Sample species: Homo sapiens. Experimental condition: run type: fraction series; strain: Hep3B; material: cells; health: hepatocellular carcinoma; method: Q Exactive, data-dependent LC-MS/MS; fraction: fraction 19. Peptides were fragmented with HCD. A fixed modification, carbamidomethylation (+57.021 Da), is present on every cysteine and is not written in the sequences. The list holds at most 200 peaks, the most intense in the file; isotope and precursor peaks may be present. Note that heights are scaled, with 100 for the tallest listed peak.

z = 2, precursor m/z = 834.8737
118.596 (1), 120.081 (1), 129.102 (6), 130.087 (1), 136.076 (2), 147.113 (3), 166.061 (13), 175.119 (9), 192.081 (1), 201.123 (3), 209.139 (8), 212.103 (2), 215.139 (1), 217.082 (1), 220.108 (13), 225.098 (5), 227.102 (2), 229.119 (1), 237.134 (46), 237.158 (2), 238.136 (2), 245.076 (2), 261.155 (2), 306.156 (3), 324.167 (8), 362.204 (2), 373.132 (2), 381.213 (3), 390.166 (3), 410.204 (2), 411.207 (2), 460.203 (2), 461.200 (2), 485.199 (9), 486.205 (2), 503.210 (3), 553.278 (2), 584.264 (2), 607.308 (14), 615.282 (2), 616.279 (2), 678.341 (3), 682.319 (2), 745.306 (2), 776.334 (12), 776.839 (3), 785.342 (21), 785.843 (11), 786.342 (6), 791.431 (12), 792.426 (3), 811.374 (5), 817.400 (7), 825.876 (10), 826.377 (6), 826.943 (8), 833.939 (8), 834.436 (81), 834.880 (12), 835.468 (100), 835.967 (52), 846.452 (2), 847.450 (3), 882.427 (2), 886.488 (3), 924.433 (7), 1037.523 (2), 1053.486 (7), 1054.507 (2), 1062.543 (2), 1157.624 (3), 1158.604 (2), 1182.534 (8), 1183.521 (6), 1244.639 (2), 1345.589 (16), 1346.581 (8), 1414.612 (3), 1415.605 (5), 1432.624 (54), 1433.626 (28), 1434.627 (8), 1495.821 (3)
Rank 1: VHSYEELEENYTR
Chance of being right: 90%
Mods: none | Elemental formula: C72H105N19O27 | Monoisotopic mass: 1667.7427 Da | Precursor mass error: -5.9 ppm | Bond coverage: 10 of 12 | From protein: Pyruvate carboxylase, mitochondrial (PC, P11498) | Species: Homo sapiens | Observed mass: 1667.733 Da | Residues whose order the peaks leave open: N10-T12
Marked peaks: 136.076 is immonium Y; 175.119 is y1; 209.139 is a2; 225.098 is int HS; 237.134 is b2; 238.136 is b2 isotope; 306.156 is b3-H2O; 324.167 is b3; 553.278 is y4; 616.279 is b5; 682.319 is y5; 745.306 is b6; 776.334 is y12-H2O++; 776.839 is y12-H2O++ isotope; 785.342 is y12++; 785.843 is y12++ isotope; 786.342 is y12++ 2nd isotope; 811.374 is y6; 825.876 is parent-H2O++; 826.377 is parent-H2O++ isotope; 834.880 is parent++; 924.433 is y7; 1053.486 is y8; 1182.534 is y9; 1345.589 is y10; 1414.612 is y11-H2O; 1415.605 is y11-NH3; 1432.624 is y11; 1433.626 is y11 isotope; 1434.627 is y11 2nd isotope